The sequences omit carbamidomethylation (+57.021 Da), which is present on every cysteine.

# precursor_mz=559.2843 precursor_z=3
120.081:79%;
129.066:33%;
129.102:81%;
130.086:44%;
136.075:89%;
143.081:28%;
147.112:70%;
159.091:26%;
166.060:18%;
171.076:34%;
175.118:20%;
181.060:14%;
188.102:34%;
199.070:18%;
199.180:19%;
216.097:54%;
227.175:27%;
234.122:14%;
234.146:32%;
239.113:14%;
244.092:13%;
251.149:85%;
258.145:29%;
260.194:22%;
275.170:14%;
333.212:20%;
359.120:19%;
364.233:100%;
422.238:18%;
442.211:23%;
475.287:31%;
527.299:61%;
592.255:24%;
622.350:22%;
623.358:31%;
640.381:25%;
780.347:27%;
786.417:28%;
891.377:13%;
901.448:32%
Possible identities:
* IHLYIQQDDQFQK (99%)
Mods: none | Chemical formula: C76H114N20O23 | Calculated mass: 1674.8366 Da | Share of listed intensity explained: 59% | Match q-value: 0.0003 | Precursor neutral mass: 1674.831 Da
Marked peaks: 120.081: F immonium, 129.102: y1-H2O+, 130.086: y1-NH3+, 136.075: Y immonium, 147.112: y1+, 216.097: internal QD-CO, 244.092: internal QD, 251.149: b2+, 258.145: y2-NH3+, 275.170: y2+, 359.120: internal QDD, 364.233: b3+, 422.238: y3+, 527.299: b4+, 640.381: b5+, 780.347: y6+, 891.377: y7-NH3+

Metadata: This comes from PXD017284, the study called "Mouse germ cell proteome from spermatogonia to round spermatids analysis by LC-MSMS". The sample material stems from Mus musculus. Experimental condition: material: male germ cells; fraction: fraction 2. enzyme=trypsin. Mass spectrometer: Q Exactive HF. Fragmentation method: HCD.